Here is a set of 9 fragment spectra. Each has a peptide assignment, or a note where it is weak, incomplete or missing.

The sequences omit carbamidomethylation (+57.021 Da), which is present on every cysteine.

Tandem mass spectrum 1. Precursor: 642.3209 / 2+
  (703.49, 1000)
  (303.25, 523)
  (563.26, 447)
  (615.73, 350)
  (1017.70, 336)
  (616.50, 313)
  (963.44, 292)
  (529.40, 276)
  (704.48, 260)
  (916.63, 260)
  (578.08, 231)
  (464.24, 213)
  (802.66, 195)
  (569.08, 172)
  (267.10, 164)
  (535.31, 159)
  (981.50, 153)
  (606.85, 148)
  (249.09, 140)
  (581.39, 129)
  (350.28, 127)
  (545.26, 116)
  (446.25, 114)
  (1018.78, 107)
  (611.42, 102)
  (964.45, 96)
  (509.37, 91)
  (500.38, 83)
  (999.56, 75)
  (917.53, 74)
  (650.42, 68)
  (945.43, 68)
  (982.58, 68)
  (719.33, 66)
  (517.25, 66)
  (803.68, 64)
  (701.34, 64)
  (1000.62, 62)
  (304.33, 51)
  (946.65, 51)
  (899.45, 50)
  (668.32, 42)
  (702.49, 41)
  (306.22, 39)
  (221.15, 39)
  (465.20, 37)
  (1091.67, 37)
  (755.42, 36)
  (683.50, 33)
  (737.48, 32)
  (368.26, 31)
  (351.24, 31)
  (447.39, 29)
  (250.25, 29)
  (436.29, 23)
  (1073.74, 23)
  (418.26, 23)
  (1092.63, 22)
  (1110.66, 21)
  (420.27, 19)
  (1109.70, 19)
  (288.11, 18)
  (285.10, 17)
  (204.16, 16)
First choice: EHTNVSSPQ(deam)KR (confident)
Mass error: +0.5 ppm | Bonds covered: 9 of 10 | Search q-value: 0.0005
Ion assignments:
303.25: y2
529.40: y4
616.50: y5
703.49: y6
802.66: y7
916.63: y8
1017.70: y9
509.37: y9(2+)
578.08: y10(2+)
267.10: b2
368.26: b3
581.39: b5
668.32: b6
755.42: b7
981.50: b9
1109.70: b10
999.56: y9-H2O
500.38: y9-H2O(2+)
569.08: y10-H2O(2+)
249.09: b2-H2O
350.28: b3-H2O
464.24: b4-H2O
650.42: b6-H2O
737.48: b7-H2O
963.44: b9-H2O
1091.67: b10-H2O
704.48: y6 isotope
803.68: y7 isotope
917.53: y8 isotope
964.45: b9-H2O isotope
982.58: b9 isotope
1018.78: y9 isotope

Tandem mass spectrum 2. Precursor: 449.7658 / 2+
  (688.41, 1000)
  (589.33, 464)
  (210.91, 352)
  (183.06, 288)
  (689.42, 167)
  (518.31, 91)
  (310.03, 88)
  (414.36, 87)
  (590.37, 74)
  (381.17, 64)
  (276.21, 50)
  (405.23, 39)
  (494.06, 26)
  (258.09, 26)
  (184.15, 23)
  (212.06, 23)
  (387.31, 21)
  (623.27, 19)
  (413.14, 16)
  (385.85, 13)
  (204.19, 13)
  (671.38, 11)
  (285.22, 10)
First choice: (+26)-ALVALEEK (likely)
Ion assignments:
276.21: y2
405.23: y3
518.31: y4
589.33: y5
688.41: y6
210.91: b2
310.03: b3
381.17: b4
494.06: b5
623.27: b6
258.09: y2-H2O
387.31: y3-H2O
183.06: a2
590.37: y5 isotope
689.42: y6 isotope

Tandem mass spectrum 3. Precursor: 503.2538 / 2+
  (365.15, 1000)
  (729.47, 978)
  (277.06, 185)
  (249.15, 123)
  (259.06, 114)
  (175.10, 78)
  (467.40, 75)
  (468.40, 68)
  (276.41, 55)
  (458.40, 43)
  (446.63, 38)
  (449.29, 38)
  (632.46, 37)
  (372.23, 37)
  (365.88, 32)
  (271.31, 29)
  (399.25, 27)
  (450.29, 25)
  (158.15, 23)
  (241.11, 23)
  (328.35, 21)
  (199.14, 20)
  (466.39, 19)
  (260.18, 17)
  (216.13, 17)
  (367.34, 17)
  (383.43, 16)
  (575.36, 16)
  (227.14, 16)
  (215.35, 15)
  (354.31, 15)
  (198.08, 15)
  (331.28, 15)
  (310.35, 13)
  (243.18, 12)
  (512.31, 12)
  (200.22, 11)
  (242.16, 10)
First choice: IYPGEN(deam)VGR (probable)
Mass error: +0.3 ppm | Bonds covered: 3 of 8 | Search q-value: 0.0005
Ion assignments:
175.10: y1
632.46: y6
729.47: y7
365.15: y7(2+)
277.06: b2
158.15: y1-NH3
259.06: b2-H2O
249.15: a2

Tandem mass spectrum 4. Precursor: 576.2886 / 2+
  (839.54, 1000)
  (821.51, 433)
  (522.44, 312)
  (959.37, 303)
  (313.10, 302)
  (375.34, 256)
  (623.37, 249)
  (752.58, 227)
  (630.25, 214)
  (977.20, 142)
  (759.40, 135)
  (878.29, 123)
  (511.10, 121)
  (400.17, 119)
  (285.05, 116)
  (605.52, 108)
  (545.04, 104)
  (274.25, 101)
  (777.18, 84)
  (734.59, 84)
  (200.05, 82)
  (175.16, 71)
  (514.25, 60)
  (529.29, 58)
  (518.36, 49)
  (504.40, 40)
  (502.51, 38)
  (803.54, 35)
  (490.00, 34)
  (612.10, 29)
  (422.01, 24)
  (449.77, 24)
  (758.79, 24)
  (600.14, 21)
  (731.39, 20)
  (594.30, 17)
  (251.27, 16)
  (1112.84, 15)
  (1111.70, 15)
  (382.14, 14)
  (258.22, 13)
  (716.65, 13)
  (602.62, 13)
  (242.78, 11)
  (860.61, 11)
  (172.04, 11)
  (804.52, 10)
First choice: (fo)-GGGISETFTVR (probable)
Mass error: +0.7 ppm | Bonds covered: 8 of 10 | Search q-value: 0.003
Ion assignments:
175.16: y1
274.25: y2
375.34: y3
522.44: y4
623.37: y5
752.58: y6
839.54: y7
200.05: b3
313.10: b4
400.17: b5
529.29: b6
630.25: b7
777.18: b8
878.29: b9
504.40: y4-H2O
382.14: b5-H2O
511.10: b6-H2O
612.10: b7-H2O
759.40: b8-H2O
959.37: b10-H2O
285.05: a4

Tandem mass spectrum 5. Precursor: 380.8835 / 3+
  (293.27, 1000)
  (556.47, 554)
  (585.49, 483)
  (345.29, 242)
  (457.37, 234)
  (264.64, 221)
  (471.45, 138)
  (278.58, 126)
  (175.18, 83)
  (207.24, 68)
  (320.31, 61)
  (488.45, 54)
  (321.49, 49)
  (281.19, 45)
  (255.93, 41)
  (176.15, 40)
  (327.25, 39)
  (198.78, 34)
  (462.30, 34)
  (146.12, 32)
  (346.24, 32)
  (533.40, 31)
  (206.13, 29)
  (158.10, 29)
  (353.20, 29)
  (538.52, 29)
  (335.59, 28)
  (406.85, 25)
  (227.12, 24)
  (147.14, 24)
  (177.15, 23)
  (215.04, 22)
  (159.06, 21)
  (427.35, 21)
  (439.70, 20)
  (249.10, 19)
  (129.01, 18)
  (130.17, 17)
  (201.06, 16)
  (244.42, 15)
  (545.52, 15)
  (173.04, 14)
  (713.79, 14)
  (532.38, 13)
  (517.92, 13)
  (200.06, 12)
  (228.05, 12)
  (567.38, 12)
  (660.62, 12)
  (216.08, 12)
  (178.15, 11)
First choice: KAQEVPEAIR (confident)
Mass error: -1.1 ppm | Bonds covered: 6 of 9 | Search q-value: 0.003
Ion assignments:
175.18: y1
488.45: y4
585.49: y5
293.27: y5(2+)
471.45: y8(2+)
457.37: b4
556.47: b5
278.58: b5(2+)
327.25: b6(2+)
427.35: b8(2+)

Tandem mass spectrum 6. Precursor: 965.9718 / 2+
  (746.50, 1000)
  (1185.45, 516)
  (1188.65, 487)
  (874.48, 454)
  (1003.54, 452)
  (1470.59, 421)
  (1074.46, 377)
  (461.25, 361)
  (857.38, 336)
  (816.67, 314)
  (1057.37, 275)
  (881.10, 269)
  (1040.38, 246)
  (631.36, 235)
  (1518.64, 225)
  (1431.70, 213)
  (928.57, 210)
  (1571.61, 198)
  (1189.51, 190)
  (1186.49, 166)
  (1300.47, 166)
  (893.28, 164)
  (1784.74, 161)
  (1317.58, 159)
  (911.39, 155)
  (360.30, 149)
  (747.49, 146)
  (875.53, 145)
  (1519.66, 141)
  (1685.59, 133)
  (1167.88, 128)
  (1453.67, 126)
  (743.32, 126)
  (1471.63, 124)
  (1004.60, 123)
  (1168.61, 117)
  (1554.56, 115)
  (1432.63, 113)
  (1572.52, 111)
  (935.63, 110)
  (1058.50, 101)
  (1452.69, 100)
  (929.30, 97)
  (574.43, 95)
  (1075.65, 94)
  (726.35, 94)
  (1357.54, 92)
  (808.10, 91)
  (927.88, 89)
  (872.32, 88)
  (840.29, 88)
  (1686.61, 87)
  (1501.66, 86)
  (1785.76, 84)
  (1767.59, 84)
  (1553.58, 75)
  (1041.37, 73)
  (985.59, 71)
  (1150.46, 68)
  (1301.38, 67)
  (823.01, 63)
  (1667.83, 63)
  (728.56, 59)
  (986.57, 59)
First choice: AVELSNENAEQN(deam)GITNVK (probable)
Mass error: +0.6 ppm | Bonds covered: 16 of 17 | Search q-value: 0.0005
Ion assignments:
360.30: y3
461.25: y4
574.43: y5
631.36: y6
746.50: y7
874.48: y8
1003.54: y9
1074.46: y10
1188.65: y11
1317.58: y12
1431.70: y13
1518.64: y14
816.67: y15(2+)
881.10: y16(2+)
743.32: b7
857.38: b8
928.57: b9
1057.37: b10
1185.45: b11
1300.47: b12
1357.54: b13
1470.59: b14
1571.61: b15
1685.59: b16
1784.74: b17
728.56: y7-H2O
985.59: y9-H2O
1501.66: y14-NH3
726.35: b7-NH3
840.29: b8-NH3
911.39: b9-NH3
1040.38: b10-NH3
1168.61: b11-NH3
1452.69: b14-H2O
1453.67: b14-NH3
1553.58: b15-H2O
1554.56: b15-NH3
1667.83: b16-H2O
747.49: y7 isotope
875.53: y8 isotope
1004.60: y9 isotope
1041.37: b10-NH3 isotope
1058.50: b10 isotope
1075.65: y10 isotope
1186.49: b11 isotope
1189.51: y11 isotope
1301.38: b12 isotope
1432.63: y13 isotope
1471.63: b14 isotope
1519.66: y14 isotope
1572.52: b15 isotope
1686.61: b16 isotope
1785.76: b17 isotope

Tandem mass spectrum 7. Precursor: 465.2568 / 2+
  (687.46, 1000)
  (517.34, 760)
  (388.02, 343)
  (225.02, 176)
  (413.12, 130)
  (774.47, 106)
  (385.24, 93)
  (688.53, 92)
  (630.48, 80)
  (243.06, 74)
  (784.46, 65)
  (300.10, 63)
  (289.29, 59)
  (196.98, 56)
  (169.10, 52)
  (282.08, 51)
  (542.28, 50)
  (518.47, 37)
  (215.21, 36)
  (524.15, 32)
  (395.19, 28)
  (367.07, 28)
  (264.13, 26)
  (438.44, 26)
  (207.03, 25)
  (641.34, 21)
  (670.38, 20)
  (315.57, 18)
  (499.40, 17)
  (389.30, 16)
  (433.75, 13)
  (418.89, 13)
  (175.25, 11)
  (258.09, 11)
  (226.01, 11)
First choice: (ac)-LSGIEVNR (probable)
Mass error: +1.3 ppm | Bonds covered: 6 of 7 | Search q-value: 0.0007
Ion assignments:
289.29: y2
517.34: y4
630.48: y5
687.46: y6
774.47: y7
243.06: b2
300.10: b3
413.12: b4
542.28: b5
641.34: b6
225.02: b2-H2O
282.08: b3-H2O
395.19: b4-H2O
524.15: b5-H2O
215.21: a2
385.24: a4
388.02: y7(2+) or y3
518.47: y4 isotope
688.53: y6 isotope

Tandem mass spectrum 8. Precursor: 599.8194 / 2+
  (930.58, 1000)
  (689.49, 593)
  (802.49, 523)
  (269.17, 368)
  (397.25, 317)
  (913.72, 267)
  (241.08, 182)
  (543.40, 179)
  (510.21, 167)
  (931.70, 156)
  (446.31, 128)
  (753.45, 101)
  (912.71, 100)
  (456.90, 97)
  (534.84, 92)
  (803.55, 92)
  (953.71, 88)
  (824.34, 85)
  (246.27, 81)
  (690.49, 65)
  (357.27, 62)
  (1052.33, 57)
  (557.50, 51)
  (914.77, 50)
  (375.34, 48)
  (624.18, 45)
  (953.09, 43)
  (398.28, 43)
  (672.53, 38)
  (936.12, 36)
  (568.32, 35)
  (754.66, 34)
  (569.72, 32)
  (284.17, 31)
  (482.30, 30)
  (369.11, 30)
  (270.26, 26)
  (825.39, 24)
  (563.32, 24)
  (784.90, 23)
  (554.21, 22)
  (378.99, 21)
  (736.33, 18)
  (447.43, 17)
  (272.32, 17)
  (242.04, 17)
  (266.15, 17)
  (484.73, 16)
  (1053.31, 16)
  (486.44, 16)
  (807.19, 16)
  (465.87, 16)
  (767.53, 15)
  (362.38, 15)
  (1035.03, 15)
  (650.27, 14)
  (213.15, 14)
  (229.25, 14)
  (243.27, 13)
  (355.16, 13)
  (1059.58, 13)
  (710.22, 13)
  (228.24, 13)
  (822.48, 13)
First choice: (+26)-LEQLNEAEVK (likely)
Ion assignments:
246.27: y2
375.34: y3
446.31: y4
689.49: y6
802.49: y7
930.58: y8
269.17: b2
397.25: b3
510.21: b4
753.45: b6
824.34: b7
953.71: b8
357.27: y3-H2O
557.50: y5-H2O
456.90: y8-H2O(2+)
241.08: a2
482.30: a4
398.28: b3 isotope
447.43: y4 isotope
690.49: y6 isotope
803.55: y7 isotope
825.39: b7 isotope
931.70: y8 isotope

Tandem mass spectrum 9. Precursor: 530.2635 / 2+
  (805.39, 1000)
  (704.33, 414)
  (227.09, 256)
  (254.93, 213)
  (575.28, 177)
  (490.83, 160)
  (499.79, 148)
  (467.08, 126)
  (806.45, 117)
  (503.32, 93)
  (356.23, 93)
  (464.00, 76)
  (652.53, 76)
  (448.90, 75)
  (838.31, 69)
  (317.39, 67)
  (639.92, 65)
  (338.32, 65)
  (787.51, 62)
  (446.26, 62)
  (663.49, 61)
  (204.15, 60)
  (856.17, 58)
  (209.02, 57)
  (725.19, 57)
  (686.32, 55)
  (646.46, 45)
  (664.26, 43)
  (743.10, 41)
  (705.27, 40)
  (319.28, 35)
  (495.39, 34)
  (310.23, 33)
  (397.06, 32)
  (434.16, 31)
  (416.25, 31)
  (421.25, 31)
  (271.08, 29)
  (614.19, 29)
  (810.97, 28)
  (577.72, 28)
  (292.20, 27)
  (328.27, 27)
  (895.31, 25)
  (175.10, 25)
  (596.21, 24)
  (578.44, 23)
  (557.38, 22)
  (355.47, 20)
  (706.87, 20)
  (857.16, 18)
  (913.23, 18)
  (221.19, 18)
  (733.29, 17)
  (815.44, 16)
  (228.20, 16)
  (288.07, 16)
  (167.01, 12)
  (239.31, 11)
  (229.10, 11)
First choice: (+26)-DLTEEELGK (likely)
Ion assignments:
204.15: y2
446.26: y4
575.28: y5
704.33: y6
805.39: y7
356.23: b3
614.19: b5
557.38: y5-H2O
686.32: y6-H2O
467.08: b4-H2O
596.21: b5-H2O
838.31: b7-H2O
895.31: b8-H2O
227.09: a2
328.27: a3
705.27: y6 isotope
806.45: y7 isotope

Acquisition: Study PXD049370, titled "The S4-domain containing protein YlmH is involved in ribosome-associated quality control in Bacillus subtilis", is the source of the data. The sample was prepared from Bacillus subtilis subsp. subtilis str. 168. The sample was digested using trypsin. Spectra from Q Exactive Plus. The fragment scans are low resolution (about ±0.5 m/z).